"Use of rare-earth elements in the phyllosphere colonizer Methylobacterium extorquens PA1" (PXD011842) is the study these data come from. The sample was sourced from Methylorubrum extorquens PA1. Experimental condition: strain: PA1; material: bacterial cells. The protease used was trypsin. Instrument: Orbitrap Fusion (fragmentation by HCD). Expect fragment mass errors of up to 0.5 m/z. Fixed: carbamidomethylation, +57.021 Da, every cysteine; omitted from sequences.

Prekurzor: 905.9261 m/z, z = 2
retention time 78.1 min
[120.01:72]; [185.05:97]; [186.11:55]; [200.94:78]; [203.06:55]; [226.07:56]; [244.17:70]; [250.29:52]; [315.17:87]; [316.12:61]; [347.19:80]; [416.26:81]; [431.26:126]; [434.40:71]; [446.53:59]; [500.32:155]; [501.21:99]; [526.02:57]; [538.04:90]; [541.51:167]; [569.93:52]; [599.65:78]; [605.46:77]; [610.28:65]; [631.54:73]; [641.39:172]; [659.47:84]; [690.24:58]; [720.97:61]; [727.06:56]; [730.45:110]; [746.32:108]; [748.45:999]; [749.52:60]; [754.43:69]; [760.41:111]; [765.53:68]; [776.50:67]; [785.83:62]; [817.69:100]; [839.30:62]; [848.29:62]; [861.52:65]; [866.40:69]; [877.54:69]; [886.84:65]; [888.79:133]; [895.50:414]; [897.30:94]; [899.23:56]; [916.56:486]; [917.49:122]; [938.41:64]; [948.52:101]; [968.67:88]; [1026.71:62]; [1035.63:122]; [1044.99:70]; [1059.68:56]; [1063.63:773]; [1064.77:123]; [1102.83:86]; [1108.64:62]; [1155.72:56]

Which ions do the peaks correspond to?
120.01 -> imm. F, 416.26 -> y5-H2O, 434.40 -> y5, 500.32 -> b4, 730.45 -> y8-H2O, 746.32 -> b6, 748.45 -> y8, 749.52 -> y8 isotope, 817.69 -> b7, 877.54 -> y9-H2O, 895.50 -> y9, 897.30 -> parent-H2O++, 916.56 -> b8, 917.49 -> b8 isotope, 1035.63 -> a9, 1063.63 -> b9, 1064.77 -> b9 isotope

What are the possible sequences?
  VREDVFAVFPGCGEGTA (99%)

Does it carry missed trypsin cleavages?
Cleavage was missed after R2, for a total of 1.

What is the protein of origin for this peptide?
Helix-turn-helix transcriptional regulator (KEC54_08155, A0AAX3WJA6), residues 250 to 266; the same sequence is also encoded elsewhere (other genes: 1).

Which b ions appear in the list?
b4, b6, b7, b8 and b9.